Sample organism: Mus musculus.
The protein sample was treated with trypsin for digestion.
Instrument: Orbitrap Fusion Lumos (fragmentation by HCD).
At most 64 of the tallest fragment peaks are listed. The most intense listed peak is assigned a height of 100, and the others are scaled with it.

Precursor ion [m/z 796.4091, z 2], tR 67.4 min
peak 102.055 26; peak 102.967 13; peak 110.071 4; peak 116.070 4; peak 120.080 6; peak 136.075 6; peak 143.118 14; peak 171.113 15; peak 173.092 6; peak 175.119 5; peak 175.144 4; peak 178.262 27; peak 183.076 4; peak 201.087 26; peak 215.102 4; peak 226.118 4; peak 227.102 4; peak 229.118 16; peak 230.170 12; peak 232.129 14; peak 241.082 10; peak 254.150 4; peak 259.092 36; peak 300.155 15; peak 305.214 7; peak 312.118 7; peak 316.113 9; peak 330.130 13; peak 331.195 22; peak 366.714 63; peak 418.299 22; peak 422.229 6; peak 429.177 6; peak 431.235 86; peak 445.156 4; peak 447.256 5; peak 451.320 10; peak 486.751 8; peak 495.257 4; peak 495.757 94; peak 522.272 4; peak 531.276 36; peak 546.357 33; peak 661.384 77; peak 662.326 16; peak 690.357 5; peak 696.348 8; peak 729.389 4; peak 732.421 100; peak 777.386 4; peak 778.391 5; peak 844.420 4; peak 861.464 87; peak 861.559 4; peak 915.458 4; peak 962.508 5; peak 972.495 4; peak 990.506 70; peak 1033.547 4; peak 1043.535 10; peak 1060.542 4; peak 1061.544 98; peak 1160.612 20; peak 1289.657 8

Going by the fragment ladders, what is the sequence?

Precursor m/z 796.4091 at 2+ works out to 1590.804 Da neutral mass.

The b series goes from the N-terminus, and its starting value is a proton (1.007):
b1 418.299: +417.292 = L/I with the terminal +304.21
b2 546.357: +128.058 = Q
b3 661.384: +115.027 = D
b4 732.421: +71.037 = A
b5 861.464: +129.043 = E
b6 990.506: +129.042 = E
b7 1061.544: +71.038 = A
b8 1160.612: +99.068 = V
b9 1289.657: +129.045 = E
Whole peptide (MH+, less water) minus the last b ion: 284.14 = possibly F + H, or Q + R (order not shown)

Sequence with mass gaps: (tmtpro)-LQDAEEAVE<284.14>. Leu and Ile weigh the same, so both are written L.

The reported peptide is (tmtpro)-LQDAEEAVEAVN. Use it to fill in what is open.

The gap of 284.14 is AVN, calculated 284.148.
Total: 1590.806 Da calculated, 1590.804 Da from the precursor.

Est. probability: 0.99
Ion assignments: 732.421 (b4), 1061.544 (b7), 861.464 (b5), 661.384 (b3), 990.506 (b6), 259.092 (int. EE), 531.276 (y5), 546.357 (b2), 201.087 (int. AE), 102.055 (imm(E)), 418.299 (b1), 1160.612 (b8), 229.118 (int. VE), 300.155 (int. EAV), 171.113 (int. AV), 143.118 (int. AV-CO), 232.129 (y2), 330.130 (int. AEE), 1043.535 (b7-H2O), 241.082 (int. EE-H2O), 316.113 (int. DAE), 1289.657 (b9), 305.214 (cleaved tag), 312.118 (int. AEE-H2O), 173.092 (int. AE-CO), 962.508 (a6), 1033.547 (a7), 445.156 (int. DAEE), 215.102 (y2-NH3), 183.076 (int. AE-H2O), 972.495 (b6-H2O)